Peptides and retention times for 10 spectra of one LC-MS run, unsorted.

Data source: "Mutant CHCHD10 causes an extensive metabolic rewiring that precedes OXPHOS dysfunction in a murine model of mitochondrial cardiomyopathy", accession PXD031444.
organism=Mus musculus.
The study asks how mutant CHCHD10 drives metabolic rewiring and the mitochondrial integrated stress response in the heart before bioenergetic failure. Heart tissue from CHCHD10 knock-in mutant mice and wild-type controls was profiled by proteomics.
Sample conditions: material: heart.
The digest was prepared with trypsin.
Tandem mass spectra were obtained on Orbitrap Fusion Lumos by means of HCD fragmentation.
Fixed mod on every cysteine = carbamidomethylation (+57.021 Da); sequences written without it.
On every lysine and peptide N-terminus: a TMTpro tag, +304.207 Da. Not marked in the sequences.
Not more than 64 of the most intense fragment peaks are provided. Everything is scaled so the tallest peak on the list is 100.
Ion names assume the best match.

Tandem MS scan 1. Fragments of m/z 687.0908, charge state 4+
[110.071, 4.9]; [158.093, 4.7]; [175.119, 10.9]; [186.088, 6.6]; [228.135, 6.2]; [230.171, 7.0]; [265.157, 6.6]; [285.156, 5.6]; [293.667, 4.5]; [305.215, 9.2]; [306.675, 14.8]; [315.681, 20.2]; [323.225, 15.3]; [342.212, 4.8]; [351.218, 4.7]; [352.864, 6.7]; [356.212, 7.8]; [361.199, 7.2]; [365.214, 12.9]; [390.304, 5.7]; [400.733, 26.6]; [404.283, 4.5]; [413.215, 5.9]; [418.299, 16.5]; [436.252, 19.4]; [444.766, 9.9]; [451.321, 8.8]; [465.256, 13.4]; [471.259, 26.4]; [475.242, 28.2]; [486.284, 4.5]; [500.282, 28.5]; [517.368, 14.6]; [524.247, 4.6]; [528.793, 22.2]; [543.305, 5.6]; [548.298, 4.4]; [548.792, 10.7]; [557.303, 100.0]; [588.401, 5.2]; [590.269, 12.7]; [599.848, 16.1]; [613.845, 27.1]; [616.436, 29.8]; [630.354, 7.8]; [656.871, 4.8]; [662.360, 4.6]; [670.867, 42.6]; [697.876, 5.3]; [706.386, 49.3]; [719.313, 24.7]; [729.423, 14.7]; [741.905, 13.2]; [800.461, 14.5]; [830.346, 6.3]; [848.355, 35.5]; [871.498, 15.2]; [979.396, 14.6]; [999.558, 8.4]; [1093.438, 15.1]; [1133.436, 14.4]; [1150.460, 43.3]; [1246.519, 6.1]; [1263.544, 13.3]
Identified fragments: {"y1 +R": 175.119, "y2 +W": 361.199, "y3 +N": 475.242, "y4 +D": 590.269, "y5 +E": 719.313, "y6 +E": 848.355, "y7 +M": 979.396, "y8 +N": 1093.438, "y9 +G": 1150.460, "y10 +L": 1263.544, "b2^2+ +SH": 265.157, "b3 +T": 630.354, "b3^2+": 315.681, "b4 +V": 729.423, "b4^2+": 365.214, "b5 +A": 800.461, "b5^2+": 400.733, "b6 +A": 871.498, "b6^2+": 436.252, "b7 +Q": 999.558, "b7^2+": 500.282, "b8^2+ +G": 528.793, "b9^2+ +G": 557.303, "b10^2+ +I": 613.845, "b11^2+ +N": 670.867, "b12^2+ +A": 706.386, "b13^2+ +A": 741.905, "y1-17": 158.093, "y6-18": 830.346, "y9-17": 1133.436, "y10-17": 1246.519, "b3-18^2+": 306.675, "b4-18^2+": 356.212, "b9-18^2+": 548.298, "b9-17^2+": 548.792, "b11-17^2+": 662.360, "b12-17^2+": 697.876, "int QG": 186.088, "int IN": 228.135, "int GIN": 285.156, "imm(H)": 110.071, "intact tag": 305.215}
Peptide: SHTVAAQGGINAALGNMEEDNWR, near certain
Eluted at 60.8 min

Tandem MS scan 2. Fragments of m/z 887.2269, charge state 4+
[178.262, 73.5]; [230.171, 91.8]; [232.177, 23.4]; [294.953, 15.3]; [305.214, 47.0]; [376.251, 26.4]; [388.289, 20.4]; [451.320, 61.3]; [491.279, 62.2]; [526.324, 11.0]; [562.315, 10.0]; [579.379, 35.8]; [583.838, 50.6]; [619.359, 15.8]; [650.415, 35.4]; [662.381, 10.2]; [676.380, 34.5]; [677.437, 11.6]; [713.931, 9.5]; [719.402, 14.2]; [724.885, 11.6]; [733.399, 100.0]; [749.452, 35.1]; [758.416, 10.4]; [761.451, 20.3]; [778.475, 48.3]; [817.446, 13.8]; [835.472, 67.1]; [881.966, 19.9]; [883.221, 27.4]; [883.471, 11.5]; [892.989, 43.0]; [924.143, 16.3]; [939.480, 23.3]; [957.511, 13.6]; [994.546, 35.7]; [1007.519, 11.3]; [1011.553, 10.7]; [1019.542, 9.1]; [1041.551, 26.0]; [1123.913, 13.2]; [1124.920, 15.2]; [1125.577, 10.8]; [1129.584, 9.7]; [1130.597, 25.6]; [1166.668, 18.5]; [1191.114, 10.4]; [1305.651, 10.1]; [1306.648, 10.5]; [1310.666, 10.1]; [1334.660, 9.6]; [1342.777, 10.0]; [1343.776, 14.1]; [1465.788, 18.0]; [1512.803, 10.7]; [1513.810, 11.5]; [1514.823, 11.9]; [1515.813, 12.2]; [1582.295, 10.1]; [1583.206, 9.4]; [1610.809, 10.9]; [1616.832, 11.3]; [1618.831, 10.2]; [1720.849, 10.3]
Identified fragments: {"y1 +K": 451.320, "y2 +Q": 579.379, "y3 +A": 650.415, "y4 +Q": 778.475, "y6 +TD": 994.546, "y7^2+ +K": 713.931, "y8^2+ +A": 749.452, "y10^2+ +GD": 835.472, "b1 +A": 376.251, "b2 +D": 491.279, "b3 +A": 562.315, "b5^2+ +GK": 526.324, "b6 +D": 1166.668, "b6^2+": 583.838, "b7^2+ +A": 619.359, "b8^2+ +N": 676.380, "b9 +N": 1465.788, "b9^2+": 733.399, "b11^2+ +PA": 817.446, "b12^2+ +E": 881.966, "y4-17": 761.451, "b9-17^2+": 724.885, "intact tag": 305.214}
Peptide: ADAGKDANNPAENGDAKTDQAQK, near certain
Eluted at 25.4 min

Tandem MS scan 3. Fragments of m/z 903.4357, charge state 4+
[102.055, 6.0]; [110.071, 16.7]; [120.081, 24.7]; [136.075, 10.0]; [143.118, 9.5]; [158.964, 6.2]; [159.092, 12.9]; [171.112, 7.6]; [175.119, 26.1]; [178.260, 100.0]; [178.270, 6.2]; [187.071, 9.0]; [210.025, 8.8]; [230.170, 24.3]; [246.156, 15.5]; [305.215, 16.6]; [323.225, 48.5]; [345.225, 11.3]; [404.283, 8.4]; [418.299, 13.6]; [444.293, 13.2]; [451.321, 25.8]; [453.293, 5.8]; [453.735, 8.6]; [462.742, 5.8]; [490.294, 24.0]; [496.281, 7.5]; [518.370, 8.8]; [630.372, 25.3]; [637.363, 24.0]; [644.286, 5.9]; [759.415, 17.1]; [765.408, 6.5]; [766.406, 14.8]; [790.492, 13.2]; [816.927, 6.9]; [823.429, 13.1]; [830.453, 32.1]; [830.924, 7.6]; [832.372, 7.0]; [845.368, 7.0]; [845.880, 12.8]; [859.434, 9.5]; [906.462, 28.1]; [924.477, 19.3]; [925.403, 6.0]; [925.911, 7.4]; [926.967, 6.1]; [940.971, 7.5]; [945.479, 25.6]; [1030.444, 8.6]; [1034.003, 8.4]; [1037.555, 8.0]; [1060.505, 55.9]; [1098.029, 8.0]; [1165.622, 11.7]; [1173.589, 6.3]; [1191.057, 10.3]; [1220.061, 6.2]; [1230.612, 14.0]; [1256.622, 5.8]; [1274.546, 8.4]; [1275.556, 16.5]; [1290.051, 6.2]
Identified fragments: {"y1 +R": 175.119, "y2 +A": 246.156, "y3 +V": 345.225, "y4 +V": 444.293, "y5 +W": 630.372, "y6 +E": 759.415, "y7 +A": 830.453, "y8 +D": 945.479, "y9 +D": 1060.505, "y10 +I": 1173.589, "y11 +G": 1230.612, "b3 +GGA": 490.294, "b4 +F": 637.363, "b5 +E": 766.406, "b6 +G": 823.429, "b7 +T": 924.477, "b8 +L": 1037.555, "b9 +Q": 1165.622, "b14^2+": 830.924, "b15^2+ +G": 859.434, "b16^2+ +Y": 940.971, "b18^2+ +GE": 1034.003, "b20^2+ +GA": 1098.029, "b22^2+ +GE": 1191.057, "b7-18": 906.462, "int GI-28": 143.118, "int GI": 171.112, "int EG": 187.071, "imm(E)": 102.055, "imm(H)": 110.071, "imm(F)": 120.081, "imm(Y)": 136.075, "imm(W)": 159.092, "intact tag": 305.215}
Peptide: GGAFEGTLQGPFGHGYGEGAGEGIDDAEWVVAR, near certain
Eluted at 85.0 min

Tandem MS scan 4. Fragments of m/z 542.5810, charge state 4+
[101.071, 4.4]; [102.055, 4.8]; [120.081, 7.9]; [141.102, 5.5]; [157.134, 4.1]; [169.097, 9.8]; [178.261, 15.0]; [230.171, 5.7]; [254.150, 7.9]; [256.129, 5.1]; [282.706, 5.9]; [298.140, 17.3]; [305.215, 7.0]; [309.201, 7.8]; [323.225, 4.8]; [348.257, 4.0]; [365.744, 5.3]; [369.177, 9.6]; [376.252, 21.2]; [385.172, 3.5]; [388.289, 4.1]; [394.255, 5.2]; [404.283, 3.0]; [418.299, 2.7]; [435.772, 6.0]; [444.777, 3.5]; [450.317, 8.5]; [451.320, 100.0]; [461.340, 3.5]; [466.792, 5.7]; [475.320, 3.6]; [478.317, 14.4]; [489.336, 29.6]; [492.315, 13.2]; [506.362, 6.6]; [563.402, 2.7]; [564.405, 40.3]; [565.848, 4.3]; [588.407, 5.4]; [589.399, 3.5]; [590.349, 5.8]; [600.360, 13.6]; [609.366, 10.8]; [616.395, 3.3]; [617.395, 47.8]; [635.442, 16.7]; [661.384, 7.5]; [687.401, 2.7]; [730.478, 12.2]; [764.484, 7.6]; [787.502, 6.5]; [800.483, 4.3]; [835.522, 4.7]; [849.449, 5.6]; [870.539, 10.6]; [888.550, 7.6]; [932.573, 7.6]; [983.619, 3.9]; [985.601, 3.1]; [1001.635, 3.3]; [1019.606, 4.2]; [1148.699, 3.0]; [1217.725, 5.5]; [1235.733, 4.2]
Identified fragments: {"y1 +K": 451.320, "y2 +L": 564.405, "y2^2+": 282.706, "y3 +A": 635.442, "y4 +E": 764.484, "y5 +A": 835.522, "y6 +P": 932.573, "y6^2+": 466.792, "y7 +S": 1019.606, "b1 +A": 376.252, "b2 +L": 489.336, "b3 +Q": 617.395, "b4 +L": 730.478, "b5 +G": 787.502, "b6 +T": 888.550, "b7 +L": 1001.635, "b8 +F": 1148.699, "b9 +S": 1235.733, "b6-18": 870.539, "b7-18": 983.619, "b9-18": 1217.725, "a1": 348.257, "a2": 461.340, "a3": 589.399, "int PA-28": 141.102, "int PA": 169.097, "int SPA": 256.129, "int PAE": 298.140, "int PAEA": 369.177, "int SPAE": 385.172, "imm(Q)": 101.071, "imm(E)": 102.055, "imm(F)": 120.081, "intact tag": 305.215}
Peptide: ALQLGTLFSPAEALK, near certain
Eluted at 104.0 min

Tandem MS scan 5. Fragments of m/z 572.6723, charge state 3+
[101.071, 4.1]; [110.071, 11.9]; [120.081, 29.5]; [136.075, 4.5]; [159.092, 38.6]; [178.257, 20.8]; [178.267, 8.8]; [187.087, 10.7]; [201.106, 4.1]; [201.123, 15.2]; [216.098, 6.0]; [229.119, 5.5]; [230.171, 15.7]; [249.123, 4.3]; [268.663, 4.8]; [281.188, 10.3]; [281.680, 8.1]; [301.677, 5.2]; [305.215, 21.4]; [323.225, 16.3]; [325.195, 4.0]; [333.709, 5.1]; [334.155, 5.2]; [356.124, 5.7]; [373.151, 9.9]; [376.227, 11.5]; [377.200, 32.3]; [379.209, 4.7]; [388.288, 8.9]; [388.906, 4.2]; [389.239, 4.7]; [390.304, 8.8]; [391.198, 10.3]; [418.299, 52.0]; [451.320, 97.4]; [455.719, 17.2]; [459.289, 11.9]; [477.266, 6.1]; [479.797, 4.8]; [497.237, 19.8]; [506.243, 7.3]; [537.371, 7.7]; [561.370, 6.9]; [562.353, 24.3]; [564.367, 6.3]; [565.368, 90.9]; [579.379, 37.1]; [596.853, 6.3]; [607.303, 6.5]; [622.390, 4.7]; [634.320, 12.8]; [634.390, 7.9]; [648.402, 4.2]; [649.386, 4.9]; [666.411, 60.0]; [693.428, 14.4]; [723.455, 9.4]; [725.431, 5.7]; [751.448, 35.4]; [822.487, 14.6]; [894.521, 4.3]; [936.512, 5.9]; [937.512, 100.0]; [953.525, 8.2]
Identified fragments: {"y1 +K": 451.320, "y2 +Q": 579.379, "y3 +S": 666.411, "y3^2+": 333.709, "y5 +DL": 894.521, "b1 +L": 418.299, "b2 +F": 565.368, "b3 +W": 751.448, "b4 +A": 822.487, "b5 +D": 937.512, "y2-18": 561.370, "y2-17": 562.353, "y2-17^2+": 281.680, "y3-18": 648.402, "y3-17": 649.386, "y3-17^2+": 325.195, "a1": 390.304, "a2": 537.371, "a3": 723.455, "int LS": 201.123, "int SQ": 216.098, "int DL": 229.119, "int FW": 334.155, "int WAD": 373.151, "imm(Q)": 101.071, "imm(F)": 120.081, "imm(W)": 159.092, "intact tag": 305.215}
Peptide: LFWADLSQK, near certain
Eluted at 89.5 min

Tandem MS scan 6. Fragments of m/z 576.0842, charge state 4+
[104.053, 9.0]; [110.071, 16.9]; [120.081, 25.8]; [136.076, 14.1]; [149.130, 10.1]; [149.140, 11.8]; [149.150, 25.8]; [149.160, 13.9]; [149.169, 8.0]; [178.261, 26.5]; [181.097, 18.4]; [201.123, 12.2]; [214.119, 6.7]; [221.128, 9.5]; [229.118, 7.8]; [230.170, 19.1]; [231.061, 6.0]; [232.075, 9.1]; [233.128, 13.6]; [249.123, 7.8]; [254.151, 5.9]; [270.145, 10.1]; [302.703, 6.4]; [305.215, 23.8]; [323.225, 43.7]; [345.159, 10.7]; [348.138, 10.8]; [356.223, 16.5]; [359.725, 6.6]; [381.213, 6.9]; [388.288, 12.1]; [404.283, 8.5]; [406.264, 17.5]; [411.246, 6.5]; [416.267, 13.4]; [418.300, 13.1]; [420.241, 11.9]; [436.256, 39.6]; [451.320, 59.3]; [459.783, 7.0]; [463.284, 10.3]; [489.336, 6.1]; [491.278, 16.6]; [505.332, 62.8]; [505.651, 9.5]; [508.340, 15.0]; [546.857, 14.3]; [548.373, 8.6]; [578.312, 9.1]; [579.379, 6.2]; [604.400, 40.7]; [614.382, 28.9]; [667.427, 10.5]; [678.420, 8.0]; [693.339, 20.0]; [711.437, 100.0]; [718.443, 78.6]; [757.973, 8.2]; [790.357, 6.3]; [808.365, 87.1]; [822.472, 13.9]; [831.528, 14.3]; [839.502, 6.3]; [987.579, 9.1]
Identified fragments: {"y1 +K": 451.320, "y2 +Y": 614.382, "y3 +P": 711.437, "y3^2+": 356.223, "y4 +Q": 839.502, "b1 +T": 406.264, "b2 +V": 505.332, "b3 +V": 604.400, "b4 +N": 718.443, "b5 +I": 831.528, "y4-17": 822.472, "b7-18": 987.579, "int LCA": 345.159, "imm(Y)": 136.076, "intact tag": 305.215}
Peptide: TVVNISSLCALQPYK, near certain
Eluted at 84.9 min

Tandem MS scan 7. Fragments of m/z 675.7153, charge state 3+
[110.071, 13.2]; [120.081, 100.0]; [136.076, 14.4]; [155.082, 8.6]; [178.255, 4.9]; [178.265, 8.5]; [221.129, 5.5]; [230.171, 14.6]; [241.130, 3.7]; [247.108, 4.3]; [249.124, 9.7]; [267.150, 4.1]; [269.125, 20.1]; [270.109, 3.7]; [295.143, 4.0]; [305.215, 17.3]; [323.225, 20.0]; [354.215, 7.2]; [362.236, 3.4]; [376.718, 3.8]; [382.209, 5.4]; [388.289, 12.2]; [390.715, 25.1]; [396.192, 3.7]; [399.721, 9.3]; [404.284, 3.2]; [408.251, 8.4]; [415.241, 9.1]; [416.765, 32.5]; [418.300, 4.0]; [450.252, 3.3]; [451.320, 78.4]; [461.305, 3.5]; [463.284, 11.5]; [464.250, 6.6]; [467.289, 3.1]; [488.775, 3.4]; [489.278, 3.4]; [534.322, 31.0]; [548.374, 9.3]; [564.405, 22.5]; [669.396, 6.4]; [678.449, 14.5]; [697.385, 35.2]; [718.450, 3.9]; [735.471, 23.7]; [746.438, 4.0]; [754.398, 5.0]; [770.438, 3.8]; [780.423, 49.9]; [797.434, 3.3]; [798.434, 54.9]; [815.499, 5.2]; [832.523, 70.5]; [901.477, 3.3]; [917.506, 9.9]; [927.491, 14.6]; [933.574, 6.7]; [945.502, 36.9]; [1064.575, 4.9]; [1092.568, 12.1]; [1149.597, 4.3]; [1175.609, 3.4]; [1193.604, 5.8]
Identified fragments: {"y1 +K": 451.320, "y2 +L": 564.405, "y3 +N": 678.449, "y4 +G": 735.471, "y5 +P": 832.523, "y5^2+": 416.765, "y6 +T": 933.574, "y6^2+": 467.289, "b1 +G": 362.236, "b2 +T": 463.284, "b3 +A": 534.322, "b4 +Y": 697.385, "b5 +T": 798.434, "b6 +F": 945.502, "b7 +F": 1092.568, "y4-17": 718.450, "y5-17": 815.499, "y5-17^2+": 408.251, "b5-18": 780.423, "b6-18": 927.491, "b8-18": 1175.609, "a5": 770.438, "a6": 917.506, "a7": 1064.575, "int PG": 155.082, "int TF-28": 221.129, "int TF": 249.124, "int FF-28": 267.150, "int PGN": 269.125, "int FF": 295.143, "int PGNL": 382.209, "int TFF": 396.192, "imm(F)": 120.081, "imm(Y)": 136.076, "intact tag": 305.215}
Peptide: GTAYTFFTPGNLK, near certain
Eluted at 79.5 min

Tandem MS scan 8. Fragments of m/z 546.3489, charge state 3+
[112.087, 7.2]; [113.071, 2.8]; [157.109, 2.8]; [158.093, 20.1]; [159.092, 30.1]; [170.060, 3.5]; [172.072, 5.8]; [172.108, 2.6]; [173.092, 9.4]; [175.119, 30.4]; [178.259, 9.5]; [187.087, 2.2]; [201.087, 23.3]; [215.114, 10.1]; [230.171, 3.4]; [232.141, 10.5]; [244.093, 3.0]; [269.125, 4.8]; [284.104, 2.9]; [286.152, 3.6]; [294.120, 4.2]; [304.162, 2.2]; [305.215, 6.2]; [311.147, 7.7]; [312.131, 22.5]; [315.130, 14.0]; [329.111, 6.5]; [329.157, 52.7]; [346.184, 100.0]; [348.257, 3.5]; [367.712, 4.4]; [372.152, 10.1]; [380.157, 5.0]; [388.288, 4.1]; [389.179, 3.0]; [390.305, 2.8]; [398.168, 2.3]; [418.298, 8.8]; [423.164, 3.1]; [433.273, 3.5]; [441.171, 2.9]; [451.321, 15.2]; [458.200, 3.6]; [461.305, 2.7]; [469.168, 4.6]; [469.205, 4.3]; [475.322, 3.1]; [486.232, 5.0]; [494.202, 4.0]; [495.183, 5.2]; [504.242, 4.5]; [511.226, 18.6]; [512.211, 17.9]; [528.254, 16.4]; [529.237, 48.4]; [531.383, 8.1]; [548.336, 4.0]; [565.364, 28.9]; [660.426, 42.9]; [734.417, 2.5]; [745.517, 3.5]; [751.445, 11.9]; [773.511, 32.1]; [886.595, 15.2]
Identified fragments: {"y1 +K": 451.321, "y2 +N": 565.364, "y3 +W": 751.445, "b1 +L": 418.298, "b2 +L": 531.383, "b3 +E": 660.426, "b4 +L": 773.511, "b5 +L": 886.595, "y2-17": 548.336, "y3-17": 734.417, "y3-17^2+": 367.712, "a1": 390.305, "a4": 745.517, "imm(W)": 159.092, "intact tag": 305.215}
Peptide: LLELLWNK, near certain
Eluted at 115.2 min

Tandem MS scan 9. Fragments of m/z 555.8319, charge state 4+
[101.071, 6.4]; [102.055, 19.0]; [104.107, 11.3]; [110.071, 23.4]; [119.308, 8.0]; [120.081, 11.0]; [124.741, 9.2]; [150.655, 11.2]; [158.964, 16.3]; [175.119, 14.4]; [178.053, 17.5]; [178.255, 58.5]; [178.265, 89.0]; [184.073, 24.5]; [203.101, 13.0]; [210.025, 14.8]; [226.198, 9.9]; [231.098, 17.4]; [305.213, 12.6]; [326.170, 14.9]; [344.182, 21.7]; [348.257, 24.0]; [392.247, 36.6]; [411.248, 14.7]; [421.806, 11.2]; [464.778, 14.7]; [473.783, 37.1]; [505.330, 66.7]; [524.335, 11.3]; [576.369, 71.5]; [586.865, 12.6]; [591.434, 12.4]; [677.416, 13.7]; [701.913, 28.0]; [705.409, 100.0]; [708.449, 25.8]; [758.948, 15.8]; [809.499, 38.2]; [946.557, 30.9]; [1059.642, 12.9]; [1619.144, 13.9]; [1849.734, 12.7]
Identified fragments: {"y1 +R": 175.119, "y3 +VH": 411.248, "y4 +L": 524.335, "y6 +AL": 708.449, "y7 +T": 809.499, "y8 +H": 946.557, "y8^2+": 473.783, "y9 +I": 1059.642, "y10^2+ +L": 586.865, "y12^2+ +TE": 701.913, "b1 +S": 392.247, "b2 +L": 505.330, "b3 +A": 576.369, "b4 +E": 705.409, "y8-18^2+": 464.778, "a4": 677.416, "int TE-28": 203.101, "int TE": 231.098, "int EIT-18": 326.170, "int EIT": 344.182, "imm(E)": 102.055, "imm(H)": 110.071, "intact tag": 305.213}
Peptide: SLAEITELIHTALLVHR, near certain
Eluted at 116.1 min

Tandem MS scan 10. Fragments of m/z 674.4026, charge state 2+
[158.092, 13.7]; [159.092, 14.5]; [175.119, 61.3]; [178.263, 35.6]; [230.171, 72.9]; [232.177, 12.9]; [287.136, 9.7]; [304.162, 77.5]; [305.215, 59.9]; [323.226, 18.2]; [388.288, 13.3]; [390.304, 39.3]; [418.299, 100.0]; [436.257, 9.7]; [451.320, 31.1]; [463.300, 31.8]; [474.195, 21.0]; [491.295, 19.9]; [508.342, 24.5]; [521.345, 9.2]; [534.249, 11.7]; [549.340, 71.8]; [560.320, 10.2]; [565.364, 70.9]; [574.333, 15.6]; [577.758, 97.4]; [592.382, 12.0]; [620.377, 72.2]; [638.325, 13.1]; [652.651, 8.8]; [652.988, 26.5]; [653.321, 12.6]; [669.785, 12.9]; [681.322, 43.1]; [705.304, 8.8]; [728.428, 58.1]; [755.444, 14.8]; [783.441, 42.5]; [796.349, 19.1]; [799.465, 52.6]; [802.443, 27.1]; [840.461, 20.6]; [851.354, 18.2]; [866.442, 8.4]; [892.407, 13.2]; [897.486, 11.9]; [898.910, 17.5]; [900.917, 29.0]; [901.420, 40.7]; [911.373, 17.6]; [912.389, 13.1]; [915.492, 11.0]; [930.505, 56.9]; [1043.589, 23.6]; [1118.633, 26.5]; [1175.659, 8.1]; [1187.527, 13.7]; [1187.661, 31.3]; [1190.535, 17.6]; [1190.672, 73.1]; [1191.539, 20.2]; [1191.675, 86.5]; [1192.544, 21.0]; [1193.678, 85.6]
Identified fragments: {"y1 +K": 451.320, "y2 +G": 508.342, "y3 +G": 565.364, "y4 +Y": 728.428, "y5 +A": 799.465, "y6 +M": 930.505, "b1 +L": 418.299, "b2 +M": 549.340, "b3 +A": 620.377, "b4 +Y": 783.441, "b5 +G": 840.461, "b6 +G": 897.486, "a1": 390.304, "a2": 521.345, "a3": 592.382, "a4": 755.444, "intact tag": 305.215}
Peptide: LMAYGGK, near certain
Likely interfering peptide: WM(+15.99)IDSRDDFTEER, charge 3, m/z 673.99; its peaks: y1 175.119, y2 304.162, y4 534.249, y5 681.322, y6 796.349, b4 866.442, y7 911.373
Eluted at 49.9 min